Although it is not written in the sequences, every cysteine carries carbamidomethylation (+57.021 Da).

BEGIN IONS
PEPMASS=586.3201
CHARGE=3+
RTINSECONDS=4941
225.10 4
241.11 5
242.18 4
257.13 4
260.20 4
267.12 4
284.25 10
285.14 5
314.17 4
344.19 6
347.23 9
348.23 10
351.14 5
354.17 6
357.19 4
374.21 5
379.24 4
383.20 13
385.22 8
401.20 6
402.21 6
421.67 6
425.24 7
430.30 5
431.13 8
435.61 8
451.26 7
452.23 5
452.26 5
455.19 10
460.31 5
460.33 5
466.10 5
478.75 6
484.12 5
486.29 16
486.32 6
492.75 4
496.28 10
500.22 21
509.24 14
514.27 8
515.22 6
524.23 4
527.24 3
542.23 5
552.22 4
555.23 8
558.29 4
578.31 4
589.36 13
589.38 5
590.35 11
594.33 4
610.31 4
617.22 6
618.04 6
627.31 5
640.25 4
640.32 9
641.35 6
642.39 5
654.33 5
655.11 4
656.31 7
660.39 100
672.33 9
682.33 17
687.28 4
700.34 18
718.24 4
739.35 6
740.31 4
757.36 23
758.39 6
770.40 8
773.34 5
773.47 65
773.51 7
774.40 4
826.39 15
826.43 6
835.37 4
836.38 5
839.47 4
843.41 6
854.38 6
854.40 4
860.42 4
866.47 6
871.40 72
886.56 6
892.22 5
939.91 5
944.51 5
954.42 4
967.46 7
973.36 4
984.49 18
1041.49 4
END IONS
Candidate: SQFHSLGNLIAELSLK (secure, 99%)
Theoretical neutral mass: 1755.9519 Da | Precursor error: -7.7 ppm | Share of listed intensity explained: 48% | Bond coverage: 10 of 15 | Observed mass: 1755.938 Da | Residues the ladder does not order: S1-H4, S5-L6, L15-K16
Annotation:
660.39,y6
871.40,b8
773.47,y7
757.36,b7
500.22,b4
700.34,b6
984.49,b9
682.33,b6-H2O
589.36,y5
640.32,b12-H2O++
347.23,y3
967.46,b9-NH3
843.41,a8
854.38,b8-NH3
739.35,b7-H2O
886.56,y8
460.31,y4
642.39,y6-H2O
285.14,int FH
242.18,y2-H2O
260.20,y2
314.17,int IAE
492.75,b9++

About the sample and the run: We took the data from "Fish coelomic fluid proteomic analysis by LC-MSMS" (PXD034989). The sample was digested using trypsin. What were the spectra measured on? timsTOF Pro.